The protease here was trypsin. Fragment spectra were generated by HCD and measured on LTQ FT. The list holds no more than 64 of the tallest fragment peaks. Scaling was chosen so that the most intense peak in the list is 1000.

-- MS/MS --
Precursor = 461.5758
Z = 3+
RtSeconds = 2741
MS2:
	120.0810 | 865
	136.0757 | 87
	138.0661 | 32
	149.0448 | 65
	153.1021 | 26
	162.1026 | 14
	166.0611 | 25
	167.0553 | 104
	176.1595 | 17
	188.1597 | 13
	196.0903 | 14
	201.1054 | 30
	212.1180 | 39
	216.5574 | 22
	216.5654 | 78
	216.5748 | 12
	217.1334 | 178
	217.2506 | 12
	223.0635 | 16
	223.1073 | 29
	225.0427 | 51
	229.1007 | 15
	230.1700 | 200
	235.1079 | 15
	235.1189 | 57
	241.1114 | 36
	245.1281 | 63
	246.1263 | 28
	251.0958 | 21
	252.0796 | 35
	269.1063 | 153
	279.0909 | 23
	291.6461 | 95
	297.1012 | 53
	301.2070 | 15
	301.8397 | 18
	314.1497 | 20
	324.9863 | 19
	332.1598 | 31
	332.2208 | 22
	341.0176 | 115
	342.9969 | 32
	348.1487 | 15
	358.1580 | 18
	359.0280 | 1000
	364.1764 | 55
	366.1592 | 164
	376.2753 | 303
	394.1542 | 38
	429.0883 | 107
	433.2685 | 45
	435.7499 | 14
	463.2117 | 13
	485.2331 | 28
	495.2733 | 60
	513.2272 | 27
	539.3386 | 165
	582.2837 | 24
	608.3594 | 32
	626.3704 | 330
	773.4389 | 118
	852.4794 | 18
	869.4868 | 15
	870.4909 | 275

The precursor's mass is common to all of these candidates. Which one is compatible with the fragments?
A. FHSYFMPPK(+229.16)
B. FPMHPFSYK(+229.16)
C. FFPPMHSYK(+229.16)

Option B. b and y ion matches: 1 for A, 8 for B and 3 for C.

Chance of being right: 99%
Annotation: 376.2753 [y1], 539.3386 [y2], 626.3704 [y3], 773.4389 [y4], 870.4909 [y5], 435.7499 [y5++], 245.1281 [b2], 513.2272 [b4], 608.3594 [y3-H2O], 852.4794 [y5-H2O], 495.2733 [y6-H2O++], 358.1580 [b3-H2O], 217.1334 [a2], 485.2331 [a4], 201.1054 [int(PM-CO)], 229.1007 [int(PM)], 235.1079 [int(FS)], 235.1189 [int(HP)], 241.1114 [int(MH-CO)], 269.1063 [int(MH)], 314.1497 [int(PFS-H2O)], 332.1598 [int(PFS)], 366.1592 [int(PMH)], 463.2117 [int(PMHP)], 120.0810 [imm F], 136.0757 [imm Y], 230.1700 [tag ion]